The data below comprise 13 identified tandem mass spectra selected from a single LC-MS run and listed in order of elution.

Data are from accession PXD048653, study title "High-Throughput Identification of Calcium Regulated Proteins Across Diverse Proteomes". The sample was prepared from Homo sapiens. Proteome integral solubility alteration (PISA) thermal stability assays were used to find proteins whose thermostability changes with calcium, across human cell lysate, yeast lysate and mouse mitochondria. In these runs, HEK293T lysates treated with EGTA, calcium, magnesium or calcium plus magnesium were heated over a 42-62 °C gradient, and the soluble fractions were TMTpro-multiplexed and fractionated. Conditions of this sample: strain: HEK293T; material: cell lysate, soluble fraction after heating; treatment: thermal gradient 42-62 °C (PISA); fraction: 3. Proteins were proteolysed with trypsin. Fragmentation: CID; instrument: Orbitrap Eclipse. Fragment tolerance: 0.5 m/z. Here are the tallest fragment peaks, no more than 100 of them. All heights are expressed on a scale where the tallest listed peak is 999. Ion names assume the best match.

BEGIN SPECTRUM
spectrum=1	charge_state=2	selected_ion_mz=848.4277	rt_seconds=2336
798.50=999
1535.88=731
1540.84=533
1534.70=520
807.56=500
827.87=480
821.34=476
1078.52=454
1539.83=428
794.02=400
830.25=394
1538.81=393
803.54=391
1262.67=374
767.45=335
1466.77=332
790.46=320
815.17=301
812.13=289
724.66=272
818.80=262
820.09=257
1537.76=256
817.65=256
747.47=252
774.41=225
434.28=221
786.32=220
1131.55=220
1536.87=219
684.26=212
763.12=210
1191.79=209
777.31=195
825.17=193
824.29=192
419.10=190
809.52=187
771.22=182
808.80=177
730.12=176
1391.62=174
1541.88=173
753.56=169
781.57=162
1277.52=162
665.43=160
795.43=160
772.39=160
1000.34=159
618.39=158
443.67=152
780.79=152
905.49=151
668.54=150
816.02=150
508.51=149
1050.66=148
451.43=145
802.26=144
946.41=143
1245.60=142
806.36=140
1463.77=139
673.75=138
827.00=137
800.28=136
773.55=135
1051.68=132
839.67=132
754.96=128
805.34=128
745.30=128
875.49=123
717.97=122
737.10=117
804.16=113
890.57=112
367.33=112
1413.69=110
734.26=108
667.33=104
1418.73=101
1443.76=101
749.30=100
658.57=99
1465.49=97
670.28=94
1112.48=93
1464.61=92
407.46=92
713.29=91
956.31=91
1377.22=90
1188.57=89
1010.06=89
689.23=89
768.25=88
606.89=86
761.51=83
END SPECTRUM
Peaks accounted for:
434.28 y3+ or b1+
618.39 y5+
665.43 a3+
747.47 y6+
821.34 b4+
839.67 parent-H2O++
875.49 y7+
1078.52 b6+
1131.55 y9+
1245.60 b8-NH3+ or y10-NH3+
1262.67 y10+
Peptide: (tmtpro)-EMQQQELAQMR (strong)
Elemental formula: C63[13C]7H119N19[15N]2O23S2
Precursor neutral mass: 1694.841 Da
Order not shown by the fragments: L7-R11

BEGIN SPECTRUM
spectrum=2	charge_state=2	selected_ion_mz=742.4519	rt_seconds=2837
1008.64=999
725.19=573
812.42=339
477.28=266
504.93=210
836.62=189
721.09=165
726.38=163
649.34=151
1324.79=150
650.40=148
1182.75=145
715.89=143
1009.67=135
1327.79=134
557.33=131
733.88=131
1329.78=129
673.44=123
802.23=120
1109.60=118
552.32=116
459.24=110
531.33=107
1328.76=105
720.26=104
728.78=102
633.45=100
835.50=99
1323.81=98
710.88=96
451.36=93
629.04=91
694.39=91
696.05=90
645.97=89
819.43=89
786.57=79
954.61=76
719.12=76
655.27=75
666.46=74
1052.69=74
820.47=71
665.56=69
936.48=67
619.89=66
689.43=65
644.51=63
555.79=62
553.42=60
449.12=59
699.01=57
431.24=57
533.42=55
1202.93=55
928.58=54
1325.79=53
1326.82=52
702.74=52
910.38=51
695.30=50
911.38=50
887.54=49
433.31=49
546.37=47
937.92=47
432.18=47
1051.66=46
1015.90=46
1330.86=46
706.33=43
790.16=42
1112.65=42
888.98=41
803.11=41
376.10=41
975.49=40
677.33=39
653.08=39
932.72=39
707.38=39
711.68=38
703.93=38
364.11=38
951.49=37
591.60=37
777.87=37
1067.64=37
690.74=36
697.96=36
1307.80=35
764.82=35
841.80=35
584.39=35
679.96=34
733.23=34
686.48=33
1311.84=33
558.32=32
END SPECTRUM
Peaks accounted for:
451.36 y1+
552.32 y2+
649.34 b3+
665.56 y3+
689.43 b4-NH3+
706.33 b4+
819.43 b5+
835.50 y5+
1051.66 y7+
Peptide: (tmtpro)-QTDGILTK(tmtpro) (strong)
Elemental formula: C53[13C]14H116N12[15N]4O20
Precursor neutral mass: 1482.889 Da
Order not shown by the fragments: T2-D3

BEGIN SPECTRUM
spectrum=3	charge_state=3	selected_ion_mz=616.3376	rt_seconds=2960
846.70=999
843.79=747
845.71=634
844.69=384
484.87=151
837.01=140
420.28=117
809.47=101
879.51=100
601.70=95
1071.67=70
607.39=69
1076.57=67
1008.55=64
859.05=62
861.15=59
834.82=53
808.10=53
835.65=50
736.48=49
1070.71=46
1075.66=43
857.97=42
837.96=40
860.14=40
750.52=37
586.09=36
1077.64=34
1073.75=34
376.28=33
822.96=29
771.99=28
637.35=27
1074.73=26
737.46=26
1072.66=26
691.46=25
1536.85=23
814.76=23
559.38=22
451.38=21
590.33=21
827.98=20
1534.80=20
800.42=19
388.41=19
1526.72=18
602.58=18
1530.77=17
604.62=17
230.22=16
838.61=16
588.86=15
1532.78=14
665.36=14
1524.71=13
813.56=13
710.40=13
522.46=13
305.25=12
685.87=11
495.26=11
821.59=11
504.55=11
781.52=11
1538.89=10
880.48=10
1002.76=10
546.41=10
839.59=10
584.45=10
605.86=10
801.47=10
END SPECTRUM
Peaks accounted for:
376.28 b1+
420.28 y4++
484.87 y5++
607.39 y2+
637.35 b3+
691.46 y3-NH3+
736.48 y9++
750.52 b4+
827.98 b9-H2O++
837.01 b9++
879.51 b5+
880.48 b5+ iso1
1008.55 b6+
Peptide: (tmtpro)-ATC(cam)LEEMTK(tmtpro)R (strong)
Elemental formula: C65[13C]14H137N17[15N]4O24S2
Precursor neutral mass: 1845.991 Da
Order not shown by the fragments: T2-C3, M7-T8

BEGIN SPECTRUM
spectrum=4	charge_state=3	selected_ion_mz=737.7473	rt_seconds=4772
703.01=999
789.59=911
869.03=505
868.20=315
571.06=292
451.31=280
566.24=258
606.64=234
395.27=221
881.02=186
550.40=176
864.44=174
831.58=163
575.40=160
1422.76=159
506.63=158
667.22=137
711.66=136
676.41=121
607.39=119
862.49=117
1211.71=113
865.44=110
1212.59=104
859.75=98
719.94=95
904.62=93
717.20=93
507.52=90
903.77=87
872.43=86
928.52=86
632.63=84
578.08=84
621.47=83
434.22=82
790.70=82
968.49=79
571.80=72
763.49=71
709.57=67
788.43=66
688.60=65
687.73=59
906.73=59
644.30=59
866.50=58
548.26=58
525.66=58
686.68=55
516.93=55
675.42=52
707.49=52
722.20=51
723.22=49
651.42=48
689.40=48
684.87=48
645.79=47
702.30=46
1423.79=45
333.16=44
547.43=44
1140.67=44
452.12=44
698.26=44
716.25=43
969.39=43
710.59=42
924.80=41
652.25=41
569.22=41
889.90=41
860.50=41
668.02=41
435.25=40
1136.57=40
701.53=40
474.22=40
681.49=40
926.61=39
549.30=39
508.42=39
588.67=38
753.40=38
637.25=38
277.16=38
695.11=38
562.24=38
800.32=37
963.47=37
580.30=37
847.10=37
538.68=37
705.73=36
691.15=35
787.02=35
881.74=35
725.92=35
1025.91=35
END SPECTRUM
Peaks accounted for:
395.27 y5++
434.22 y1-NH3+
451.31 y1+
452.12 y1+ iso1
550.40 y2+
562.24 b2-NH3+
566.24 b8-H2O++
575.40 b8++
621.47 y3+
676.41 b10++
703.01 b11-H2O++
763.49 b4+
789.59 y5+
790.70 y5+ iso1
831.58 b14++
862.49 b5+
872.43 b15-H2O++ or b15-NH3++
881.02 b15++
963.47 b6+
1422.76 b11+
1423.79 b11+ iso1
Peptide: (tmtpro)-C(cam)NALVTSVDSAPAAVK(tmtpro) (very strong)
Elemental formula: C83[13C]14H165N21[15N]4O30S
Precursor neutral mass: 2210.220 Da
Order not shown by the fragments: C1-L4, S7-V8, D9-S10, P12-A13

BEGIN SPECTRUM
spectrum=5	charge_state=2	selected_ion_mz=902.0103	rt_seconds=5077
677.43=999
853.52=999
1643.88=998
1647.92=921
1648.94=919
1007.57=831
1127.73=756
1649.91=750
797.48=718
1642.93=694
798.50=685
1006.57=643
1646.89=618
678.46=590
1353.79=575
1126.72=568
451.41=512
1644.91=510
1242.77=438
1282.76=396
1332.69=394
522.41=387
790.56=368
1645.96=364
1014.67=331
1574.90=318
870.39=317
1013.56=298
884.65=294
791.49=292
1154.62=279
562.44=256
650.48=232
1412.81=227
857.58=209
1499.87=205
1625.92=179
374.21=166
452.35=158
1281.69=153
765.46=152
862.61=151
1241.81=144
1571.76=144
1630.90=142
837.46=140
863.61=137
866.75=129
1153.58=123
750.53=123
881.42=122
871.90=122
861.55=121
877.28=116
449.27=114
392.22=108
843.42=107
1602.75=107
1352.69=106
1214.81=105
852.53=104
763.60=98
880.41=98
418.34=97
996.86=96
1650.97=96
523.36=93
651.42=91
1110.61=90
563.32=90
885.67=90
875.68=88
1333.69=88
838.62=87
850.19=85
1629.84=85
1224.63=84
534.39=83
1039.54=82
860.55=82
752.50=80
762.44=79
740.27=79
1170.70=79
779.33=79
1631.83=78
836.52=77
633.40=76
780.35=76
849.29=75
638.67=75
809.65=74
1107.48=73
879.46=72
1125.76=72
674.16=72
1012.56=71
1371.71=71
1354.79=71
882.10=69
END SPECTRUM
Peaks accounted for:
392.22 b1+
449.27 b2+
451.41 y1+
452.35 y1+ iso1
522.41 y2+
523.36 y2+ iso1
534.39 a3+
562.44 b3+
563.32 b3+ iso1
633.40 y3-NH3+
650.48 y3+
651.42 y3+ iso1
677.43 b4+
762.44 a5+
790.56 b5+
797.48 y4+
1006.57 b7+
1013.56 y6+
1125.76 a8+
1126.72 y7+
1153.58 b8+
1241.81 y8+
1281.69 b9+
1352.69 b10+
Peptide: (tmtpro)-SGIDITDFQAK(tmtpro) (very strong)
Elemental formula: C68[13C]14H133N15[15N]4O25
Precursor neutral mass: 1802.006 Da
Order not shown by the fragments: T6-D7

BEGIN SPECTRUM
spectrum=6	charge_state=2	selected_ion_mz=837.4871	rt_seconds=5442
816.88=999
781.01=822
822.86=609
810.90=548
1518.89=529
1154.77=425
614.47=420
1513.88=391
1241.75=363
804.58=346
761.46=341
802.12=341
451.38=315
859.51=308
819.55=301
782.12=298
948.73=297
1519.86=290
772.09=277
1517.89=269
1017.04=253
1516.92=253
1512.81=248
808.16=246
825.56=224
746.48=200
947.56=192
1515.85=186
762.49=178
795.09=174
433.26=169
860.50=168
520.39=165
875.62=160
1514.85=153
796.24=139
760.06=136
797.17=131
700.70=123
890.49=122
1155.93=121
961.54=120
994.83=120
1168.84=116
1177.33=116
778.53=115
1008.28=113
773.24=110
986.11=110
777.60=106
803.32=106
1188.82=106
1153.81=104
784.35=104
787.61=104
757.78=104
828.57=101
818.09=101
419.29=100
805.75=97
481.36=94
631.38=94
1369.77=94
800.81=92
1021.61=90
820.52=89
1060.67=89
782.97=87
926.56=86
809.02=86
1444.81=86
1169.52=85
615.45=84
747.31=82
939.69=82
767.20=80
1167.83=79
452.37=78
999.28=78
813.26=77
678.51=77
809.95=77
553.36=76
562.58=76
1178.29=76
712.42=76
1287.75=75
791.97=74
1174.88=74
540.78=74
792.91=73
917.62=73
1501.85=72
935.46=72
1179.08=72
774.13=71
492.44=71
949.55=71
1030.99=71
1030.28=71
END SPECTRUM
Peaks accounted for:
433.26 b1+
492.44 a2+
520.39 b2+
614.47 y5+
615.45 y5+ iso1
777.60 b4+
828.57 parent-H2O++
890.49 b5+
961.54 b6+
1060.67 b7+
1154.77 y10+
1155.93 y10+ iso1
1188.82 b8+
1241.75 y11+
1287.75 b9+
1369.77 b10-NH3+
Peptide: (tmtpro)-QSPC(cam)IAVQVVRI (strong)
Elemental formula: C67[13C]7H129N19[15N]2O20S
Precursor neutral mass: 1672.960 Da
Order not shown by the fragments: P3-C4, V10-I12

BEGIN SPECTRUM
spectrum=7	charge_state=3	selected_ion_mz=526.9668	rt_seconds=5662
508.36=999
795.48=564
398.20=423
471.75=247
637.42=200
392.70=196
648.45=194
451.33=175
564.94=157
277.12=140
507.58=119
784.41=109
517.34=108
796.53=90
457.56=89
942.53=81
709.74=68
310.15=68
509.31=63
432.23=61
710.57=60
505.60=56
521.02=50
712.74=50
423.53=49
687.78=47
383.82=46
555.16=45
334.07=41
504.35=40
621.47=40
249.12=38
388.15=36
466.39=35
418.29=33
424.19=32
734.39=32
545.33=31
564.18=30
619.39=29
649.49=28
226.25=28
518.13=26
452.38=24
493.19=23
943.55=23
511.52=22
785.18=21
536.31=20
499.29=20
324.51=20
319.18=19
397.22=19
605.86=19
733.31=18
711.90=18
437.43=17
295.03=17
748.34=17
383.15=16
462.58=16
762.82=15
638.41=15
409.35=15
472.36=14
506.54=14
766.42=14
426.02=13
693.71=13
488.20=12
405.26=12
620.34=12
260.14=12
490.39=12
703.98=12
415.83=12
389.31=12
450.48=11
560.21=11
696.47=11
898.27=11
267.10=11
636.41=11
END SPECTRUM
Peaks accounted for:
392.70 y4++
398.20 b4++
418.29 b1+
451.33 y1+
452.38 y1+ iso1
466.39 y5++
471.75 b5++
508.36 y2+
509.31 y2+ iso1
517.34 b2+
536.31 b6++
564.94 b7++
619.39 y3-H2O+
620.34 y3-H2O+ iso1
637.42 y3+
638.41 y3+ iso1
648.45 b3+
649.49 b3+ iso1
784.41 y4+
795.48 b4+
796.53 b4+ iso1
942.53 b5+
943.55 b5+ iso1
Peptide: (tmtpro)-LVMM(ox)FEGK(tmtpro) (very strong)
Elemental formula: C59[13C]14H121N11[15N]4O18S2
Precursor neutral mass: 1577.879 Da
Order not shown by the fragments: none

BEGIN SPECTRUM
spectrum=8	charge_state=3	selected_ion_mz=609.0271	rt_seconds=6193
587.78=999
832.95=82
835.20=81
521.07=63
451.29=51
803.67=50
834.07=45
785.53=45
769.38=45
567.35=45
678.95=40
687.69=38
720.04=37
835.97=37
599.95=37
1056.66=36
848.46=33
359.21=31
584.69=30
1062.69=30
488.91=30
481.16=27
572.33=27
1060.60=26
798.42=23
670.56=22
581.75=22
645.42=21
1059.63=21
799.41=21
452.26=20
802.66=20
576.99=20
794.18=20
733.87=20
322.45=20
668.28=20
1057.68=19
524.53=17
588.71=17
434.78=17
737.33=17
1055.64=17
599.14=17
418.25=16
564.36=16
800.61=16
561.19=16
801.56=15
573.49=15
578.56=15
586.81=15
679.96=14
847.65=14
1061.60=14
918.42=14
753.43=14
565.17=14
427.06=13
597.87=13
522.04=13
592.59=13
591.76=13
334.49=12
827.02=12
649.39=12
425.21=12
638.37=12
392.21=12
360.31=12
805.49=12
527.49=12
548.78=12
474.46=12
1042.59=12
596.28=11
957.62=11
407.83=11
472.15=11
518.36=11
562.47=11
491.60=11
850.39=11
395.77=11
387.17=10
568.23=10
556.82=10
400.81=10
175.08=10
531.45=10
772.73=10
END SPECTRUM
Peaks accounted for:
521.07 b6++
670.56 b9++
687.69 y12++
720.04 b10++
769.38 b11++
785.53 y7+
Peptide: (tmtpro)-M(ox)FLRGDSVIVVLR (strong)
Elemental formula: C76[13C]7H142N20[15N]2O21S
Precursor neutral mass: 1824.059 Da
Order not shown by the fragments: F2-D6, S7-I9, L12-R13

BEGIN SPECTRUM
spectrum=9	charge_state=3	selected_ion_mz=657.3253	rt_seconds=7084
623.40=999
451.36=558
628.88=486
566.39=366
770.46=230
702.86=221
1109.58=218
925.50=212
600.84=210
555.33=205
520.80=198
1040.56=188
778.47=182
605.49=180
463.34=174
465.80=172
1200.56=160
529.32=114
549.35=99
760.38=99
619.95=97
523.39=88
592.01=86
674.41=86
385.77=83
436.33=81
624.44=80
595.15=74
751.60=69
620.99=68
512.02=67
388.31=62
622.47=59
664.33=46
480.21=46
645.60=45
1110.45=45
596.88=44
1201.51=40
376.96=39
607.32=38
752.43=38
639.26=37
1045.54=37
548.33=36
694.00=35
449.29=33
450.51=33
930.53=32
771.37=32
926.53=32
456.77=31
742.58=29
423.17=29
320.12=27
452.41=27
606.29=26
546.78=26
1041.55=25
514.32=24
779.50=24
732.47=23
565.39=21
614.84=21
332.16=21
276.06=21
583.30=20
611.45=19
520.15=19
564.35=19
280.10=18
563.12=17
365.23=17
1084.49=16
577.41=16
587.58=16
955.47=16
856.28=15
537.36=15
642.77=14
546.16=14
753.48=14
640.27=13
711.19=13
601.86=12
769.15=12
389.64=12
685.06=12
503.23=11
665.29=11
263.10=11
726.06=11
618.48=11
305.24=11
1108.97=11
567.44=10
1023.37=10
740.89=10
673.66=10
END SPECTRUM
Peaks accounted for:
385.77 y4++
436.33 b1+
451.36 y1+
452.41 y1+ iso1
463.34 b5++
465.80 y5++
520.80 b6++
523.39 y6++
548.33 y2-H2O+
549.35 b2+
566.39 y2+
567.44 y2+ iso1
592.01 b7-H2O++
596.88 y7++
600.84 b7++
623.40 y3+
624.44 y3+ iso1
664.33 b3+
665.29 b3+ iso1
674.41 b8++
760.38 b10++ or b4-H2O+
770.46 y4+
771.37 y4+ iso1
778.47 b4+
779.50 b4+ iso1
925.50 b5+
926.53 b5+ iso1
930.53 y5+
1040.56 b6+
1041.55 b6+ iso1
1045.54 y6+
1200.56 b7+
1201.51 b7+ iso1
Peptide: (tmtpro)-MLDNFDC(cam)FGDK(tmtpro) (very strong)
Elemental formula: C74[13C]14H134N16[15N]4O26S2
Precursor neutral mass: 1968.954 Da
Order not shown by the fragments: none

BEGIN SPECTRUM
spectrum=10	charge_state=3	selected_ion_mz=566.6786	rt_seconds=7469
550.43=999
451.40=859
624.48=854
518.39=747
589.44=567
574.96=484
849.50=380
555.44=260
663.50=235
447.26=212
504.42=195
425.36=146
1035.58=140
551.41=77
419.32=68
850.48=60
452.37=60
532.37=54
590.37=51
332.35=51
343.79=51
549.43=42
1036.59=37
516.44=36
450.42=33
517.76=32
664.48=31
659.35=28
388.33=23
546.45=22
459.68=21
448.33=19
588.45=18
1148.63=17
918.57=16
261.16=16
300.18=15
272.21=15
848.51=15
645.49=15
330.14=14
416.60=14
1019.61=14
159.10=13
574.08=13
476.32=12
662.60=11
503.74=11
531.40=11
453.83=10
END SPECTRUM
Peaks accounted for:
159.10 immonium W
332.35 y3++
343.79 b4++
419.32 b1+
425.36 y4++ or b5++
451.40 y1+
452.37 y1+ iso1
476.32 b2+
518.39 b6++
532.37 y2-H2O+
546.45 y6-H2O++
550.43 y2+
551.41 y2+ iso1
555.44 y6++
574.96 b7++
589.44 b3+
590.37 b3+ iso1
624.48 b8++
663.50 y3+
664.48 y3+ iso1
849.50 b5+ or y4+
1035.58 b6+
1036.59 b6+ iso1
1148.63 b7+
Peptide: (tmtpro)-NGIPYWIVK(tmtpro) (very strong)
Elemental formula: C70[13C]14H130N14[15N]4O18
Precursor neutral mass: 1697.014 Da
Order not shown by the fragments: Y5-W6

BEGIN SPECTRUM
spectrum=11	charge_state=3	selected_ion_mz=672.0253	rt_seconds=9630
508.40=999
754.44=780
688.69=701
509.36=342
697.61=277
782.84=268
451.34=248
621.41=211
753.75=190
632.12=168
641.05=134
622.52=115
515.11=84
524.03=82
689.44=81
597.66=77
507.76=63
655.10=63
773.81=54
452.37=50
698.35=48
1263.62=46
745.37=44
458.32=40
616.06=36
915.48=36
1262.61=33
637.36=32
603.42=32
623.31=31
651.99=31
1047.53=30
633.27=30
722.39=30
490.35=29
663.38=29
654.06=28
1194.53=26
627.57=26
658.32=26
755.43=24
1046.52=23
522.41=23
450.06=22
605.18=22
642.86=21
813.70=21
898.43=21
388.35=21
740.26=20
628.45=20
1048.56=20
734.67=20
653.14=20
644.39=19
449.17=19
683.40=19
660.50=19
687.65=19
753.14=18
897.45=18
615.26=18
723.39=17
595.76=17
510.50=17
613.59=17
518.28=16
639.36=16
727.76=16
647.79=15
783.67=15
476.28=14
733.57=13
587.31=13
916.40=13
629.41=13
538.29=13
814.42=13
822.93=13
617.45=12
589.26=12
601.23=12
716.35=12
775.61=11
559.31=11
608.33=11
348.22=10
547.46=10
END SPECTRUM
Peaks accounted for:
451.34 y1+
452.37 y1+ iso1
490.35 y2-H2O+
508.40 y2+
509.36 y2+ iso1
524.03 b6++
603.42 y3-H2O+
621.41 y3+
622.52 y3+ iso1
632.12 b8-H2O++
641.05 b8++
658.32 y9++
688.69 b9-H2O++
697.61 b9++
753.75 b10++
782.84 b11++
915.48 b5+
916.40 b5+ iso1
1046.52 b6+
1262.61 b8-H2O+
Peptide: (tmtpro)-C(cam)YADTMFSLLGK(tmtpro) (very strong)
Elemental formula: C78[13C]14H146N16[15N]4O25S2
Precursor neutral mass: 2013.054 Da
Order not shown by the fragments: C1-A3, D4-T5, F7-S8

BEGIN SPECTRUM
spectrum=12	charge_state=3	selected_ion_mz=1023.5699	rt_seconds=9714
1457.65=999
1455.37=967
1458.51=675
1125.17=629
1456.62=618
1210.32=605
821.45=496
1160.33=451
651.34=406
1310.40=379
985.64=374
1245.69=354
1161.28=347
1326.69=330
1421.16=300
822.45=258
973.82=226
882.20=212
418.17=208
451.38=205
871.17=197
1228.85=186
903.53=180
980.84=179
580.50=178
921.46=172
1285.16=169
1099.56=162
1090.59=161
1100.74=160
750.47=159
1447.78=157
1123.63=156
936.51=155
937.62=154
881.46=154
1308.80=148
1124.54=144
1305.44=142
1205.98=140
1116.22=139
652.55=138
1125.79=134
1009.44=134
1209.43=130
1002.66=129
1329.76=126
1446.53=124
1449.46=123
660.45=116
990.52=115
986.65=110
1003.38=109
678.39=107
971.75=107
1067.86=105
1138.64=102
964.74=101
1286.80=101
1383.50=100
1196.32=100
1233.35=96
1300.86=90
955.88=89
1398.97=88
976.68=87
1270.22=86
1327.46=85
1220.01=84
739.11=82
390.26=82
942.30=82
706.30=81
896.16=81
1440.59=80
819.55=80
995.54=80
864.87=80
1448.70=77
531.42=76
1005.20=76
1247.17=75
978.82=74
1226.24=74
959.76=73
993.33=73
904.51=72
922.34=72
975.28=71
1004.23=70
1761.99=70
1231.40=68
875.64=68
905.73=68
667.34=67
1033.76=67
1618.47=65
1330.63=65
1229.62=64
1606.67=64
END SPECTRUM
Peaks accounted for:
390.26 a1+
418.17 b1+
451.38 y1+
531.42 b2+
580.50 y2+
651.34 y3+
660.45 b3+
750.47 y4+
821.45 y5+
822.45 y5+ iso1
881.46 y10++
903.53 b5+
904.51 b5+ iso1
921.46 b11++
936.51 y6+
976.68 b12-H2O++
985.64 b12++
990.52 y12++
1002.66 b6+
1099.56 y7+
1160.33 b15++
1228.85 y8+
1300.86 b18-H2O++
1326.69 y18++
1329.76 y9+
1330.63 y9+ iso1
1761.99 y10+
Peptide: (tmtpro)-LLEENVSAFK(tmtpro)TEYDAVAEK(tmtpro) (very strong)
Elemental formula: C120[13C]21H225N25[15N]6O43
Precursor neutral mass: 3067.688 Da
Order not shown by the fragments: E4-N5, A8-F9

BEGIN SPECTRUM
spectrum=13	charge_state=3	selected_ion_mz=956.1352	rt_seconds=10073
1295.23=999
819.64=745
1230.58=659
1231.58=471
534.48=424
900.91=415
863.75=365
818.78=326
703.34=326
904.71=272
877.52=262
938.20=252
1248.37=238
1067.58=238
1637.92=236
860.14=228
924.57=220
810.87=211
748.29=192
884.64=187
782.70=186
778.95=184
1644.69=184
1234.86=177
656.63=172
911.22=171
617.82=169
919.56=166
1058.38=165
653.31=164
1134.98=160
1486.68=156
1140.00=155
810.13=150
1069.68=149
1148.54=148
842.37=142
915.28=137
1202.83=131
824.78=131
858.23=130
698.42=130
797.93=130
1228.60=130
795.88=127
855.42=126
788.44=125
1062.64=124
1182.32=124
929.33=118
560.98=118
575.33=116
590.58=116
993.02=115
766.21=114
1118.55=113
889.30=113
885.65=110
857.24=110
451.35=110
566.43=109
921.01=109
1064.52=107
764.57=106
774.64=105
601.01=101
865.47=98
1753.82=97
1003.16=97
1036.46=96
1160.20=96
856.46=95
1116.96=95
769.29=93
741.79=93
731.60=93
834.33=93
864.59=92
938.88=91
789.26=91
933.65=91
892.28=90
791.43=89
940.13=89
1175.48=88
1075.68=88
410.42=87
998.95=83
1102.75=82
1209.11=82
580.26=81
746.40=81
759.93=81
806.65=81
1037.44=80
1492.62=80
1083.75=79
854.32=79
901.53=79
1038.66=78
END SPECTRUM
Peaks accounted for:
534.48 b7++
575.33 y5+
703.34 y6+
818.78 y13++
855.42 b5+
889.30 y7+
900.91 y14++
1036.46 y8+
1037.44 y8+ iso1
1067.58 b7+
1148.54 y9-NH3+
1230.58 b8+
1231.58 b8+ iso1
Peptide: (tmtpro)-SWGGYVLYPQVM(ox)EFWQGQTNR (strong)
Elemental formula: C126[13C]7H189N31[15N]2O36S
Precursor neutral mass: 2865.384 Da
Order not shown by the fragments: S1-Y5, V6-L7, P9-E13, G17-R21